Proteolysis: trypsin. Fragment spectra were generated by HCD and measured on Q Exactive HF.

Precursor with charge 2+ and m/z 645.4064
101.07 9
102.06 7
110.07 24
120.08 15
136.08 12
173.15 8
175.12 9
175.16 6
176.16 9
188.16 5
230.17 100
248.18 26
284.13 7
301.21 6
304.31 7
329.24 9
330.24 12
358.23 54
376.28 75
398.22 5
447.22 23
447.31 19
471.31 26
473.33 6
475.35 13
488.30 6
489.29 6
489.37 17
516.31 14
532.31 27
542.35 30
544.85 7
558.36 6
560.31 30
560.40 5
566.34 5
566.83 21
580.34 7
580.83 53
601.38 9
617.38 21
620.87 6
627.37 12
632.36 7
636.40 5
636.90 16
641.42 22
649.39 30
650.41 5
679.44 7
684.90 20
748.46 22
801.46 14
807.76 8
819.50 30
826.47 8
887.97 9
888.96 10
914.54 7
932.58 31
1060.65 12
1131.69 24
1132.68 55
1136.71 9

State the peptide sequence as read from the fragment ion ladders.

A precursor at m/z 645.4064 with charge 2+ means a neutral mass of 1288.798 Da.

y ions in order from the C-terminus, measured from water plus a proton (19.018):
y1 376.28: +357.26 = K(+229.16)
y2 489.37: +113.09 = L/I
y3 649.39: +160.02 = C(+57.02)
y4 748.46: +99.07 = V
y5 819.50: +71.04 = A
y6 932.58: +113.08 = L/I
Interval from the last y ion to the full peptide (MH+): 357.23 = Q with the terminal +229.16

b series, N-terminal residue first, counted from a proton (1.007):
b1 358.23: +357.22 = Q with the terminal +229.16
b2 471.31: +113.08 = L/I
b3 542.35: +71.04 = A
b4 641.42: +99.07 = V
b5 801.46: +160.04 = C(+57.02)
b6 914.54: +113.08 = L/I
Last b ion to MH+ minus water: 357.25 = K(+229.16)

Peptide: (tmt)-QLAVC(cam)LK(tmt) | calculated mass: 1288.794 Da. Caveat: nothing in these steps tells L from I.

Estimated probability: 99%
Fragment matches:
ion	m/z
immonium Q	101.07
tag ion	230.17
a(1)	330.24
b(1)	358.23
y(1)	376.28
b(2)	471.31
y(2)	489.37
b(3)	542.35
y(3)-NH3	632.36
parent-H2O++	636.40
parent-NH3++	636.90
b(4)	641.42
y(3)	649.39
y(4)	748.46
b(5)	801.46
y(5)	819.50
b(6)	914.54
y(6)	932.58